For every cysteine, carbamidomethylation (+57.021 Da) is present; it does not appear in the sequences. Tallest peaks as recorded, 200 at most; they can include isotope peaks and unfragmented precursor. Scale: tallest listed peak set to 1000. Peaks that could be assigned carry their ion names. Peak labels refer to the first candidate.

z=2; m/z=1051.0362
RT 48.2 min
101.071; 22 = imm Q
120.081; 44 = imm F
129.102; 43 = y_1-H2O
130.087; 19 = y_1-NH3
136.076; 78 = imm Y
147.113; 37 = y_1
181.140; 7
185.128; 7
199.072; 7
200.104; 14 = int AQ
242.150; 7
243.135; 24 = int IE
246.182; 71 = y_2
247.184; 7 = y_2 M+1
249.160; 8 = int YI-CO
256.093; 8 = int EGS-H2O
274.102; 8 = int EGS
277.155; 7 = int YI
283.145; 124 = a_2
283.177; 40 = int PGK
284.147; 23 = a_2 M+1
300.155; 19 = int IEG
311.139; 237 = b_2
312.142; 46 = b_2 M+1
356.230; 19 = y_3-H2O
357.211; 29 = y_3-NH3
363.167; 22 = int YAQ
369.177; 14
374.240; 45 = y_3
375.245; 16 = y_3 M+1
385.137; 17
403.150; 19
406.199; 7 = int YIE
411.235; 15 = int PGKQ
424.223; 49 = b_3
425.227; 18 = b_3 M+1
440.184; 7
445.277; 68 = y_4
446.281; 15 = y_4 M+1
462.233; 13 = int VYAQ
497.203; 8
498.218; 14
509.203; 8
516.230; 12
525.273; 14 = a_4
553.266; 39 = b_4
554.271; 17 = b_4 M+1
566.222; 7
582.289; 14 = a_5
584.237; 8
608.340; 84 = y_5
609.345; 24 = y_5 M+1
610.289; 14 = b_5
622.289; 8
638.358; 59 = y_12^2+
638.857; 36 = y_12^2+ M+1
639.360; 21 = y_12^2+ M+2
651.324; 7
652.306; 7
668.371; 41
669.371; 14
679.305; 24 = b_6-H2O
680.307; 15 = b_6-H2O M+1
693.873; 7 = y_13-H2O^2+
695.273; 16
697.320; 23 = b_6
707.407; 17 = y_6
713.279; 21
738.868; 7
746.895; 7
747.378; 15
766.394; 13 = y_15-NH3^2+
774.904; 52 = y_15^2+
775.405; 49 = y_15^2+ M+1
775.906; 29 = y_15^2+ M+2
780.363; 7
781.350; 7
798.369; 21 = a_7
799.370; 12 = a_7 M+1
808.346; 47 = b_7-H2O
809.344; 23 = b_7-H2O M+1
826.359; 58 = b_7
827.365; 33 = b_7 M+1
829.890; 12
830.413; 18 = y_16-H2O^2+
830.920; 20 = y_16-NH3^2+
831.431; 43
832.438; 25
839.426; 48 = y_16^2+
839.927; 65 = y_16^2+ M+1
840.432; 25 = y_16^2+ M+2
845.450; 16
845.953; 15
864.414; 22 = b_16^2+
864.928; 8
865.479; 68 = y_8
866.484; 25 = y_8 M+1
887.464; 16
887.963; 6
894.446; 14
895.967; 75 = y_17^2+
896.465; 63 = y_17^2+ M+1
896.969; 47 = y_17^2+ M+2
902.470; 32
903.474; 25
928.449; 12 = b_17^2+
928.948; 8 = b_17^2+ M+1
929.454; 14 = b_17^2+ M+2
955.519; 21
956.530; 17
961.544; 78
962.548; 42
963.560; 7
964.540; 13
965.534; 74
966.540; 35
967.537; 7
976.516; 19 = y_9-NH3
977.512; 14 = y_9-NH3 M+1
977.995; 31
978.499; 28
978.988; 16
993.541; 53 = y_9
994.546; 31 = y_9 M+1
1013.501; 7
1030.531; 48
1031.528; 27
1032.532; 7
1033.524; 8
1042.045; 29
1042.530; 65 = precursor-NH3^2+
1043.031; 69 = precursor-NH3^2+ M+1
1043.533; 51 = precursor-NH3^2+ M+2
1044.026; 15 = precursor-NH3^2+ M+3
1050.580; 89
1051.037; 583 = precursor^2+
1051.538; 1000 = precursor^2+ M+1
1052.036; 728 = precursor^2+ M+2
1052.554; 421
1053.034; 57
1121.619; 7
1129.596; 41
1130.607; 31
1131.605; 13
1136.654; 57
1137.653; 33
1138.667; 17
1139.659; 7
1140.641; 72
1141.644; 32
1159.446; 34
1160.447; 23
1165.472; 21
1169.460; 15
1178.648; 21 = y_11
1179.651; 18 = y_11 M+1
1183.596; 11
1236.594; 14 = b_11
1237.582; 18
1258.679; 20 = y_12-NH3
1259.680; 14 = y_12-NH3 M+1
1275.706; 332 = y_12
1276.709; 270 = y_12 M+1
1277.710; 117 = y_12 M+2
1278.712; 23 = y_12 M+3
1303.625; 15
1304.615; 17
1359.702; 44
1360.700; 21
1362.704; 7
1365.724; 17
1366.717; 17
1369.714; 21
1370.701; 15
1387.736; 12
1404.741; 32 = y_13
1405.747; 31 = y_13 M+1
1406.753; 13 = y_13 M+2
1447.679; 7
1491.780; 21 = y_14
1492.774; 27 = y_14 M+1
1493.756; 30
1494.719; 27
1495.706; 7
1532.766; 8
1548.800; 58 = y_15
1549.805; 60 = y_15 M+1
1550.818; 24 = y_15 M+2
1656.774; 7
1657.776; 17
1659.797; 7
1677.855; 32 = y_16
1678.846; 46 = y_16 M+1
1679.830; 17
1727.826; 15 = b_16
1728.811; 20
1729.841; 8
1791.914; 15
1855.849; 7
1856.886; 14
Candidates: {"FYIEGSEPGKQGTVYAQVK": "confident, 99%"}
Modifications: none; Chemical formula: C96H145N23O30; Calculated mass: 2100.0528 Da; Intensity explained: 72%; Cleavages seen: 15 of 18; Precursor neutral mass: 2100.058 Da; Order taken from the database: F1-Y2, G9-K10, G12-T13

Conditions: The sample under study is from Homo sapiens. The sample: extract: whole proteome; method: triplex SILAC (light/medium/heavy), basic reversed-phase fractionation, Q Exactive; silac mix: light DMSO, medium lenalidomide 1 uM, heavy lenalidomide 10 uM; fraction: 05. Enzymatic digestion was performed using trypsin. Fragmentation: HCD.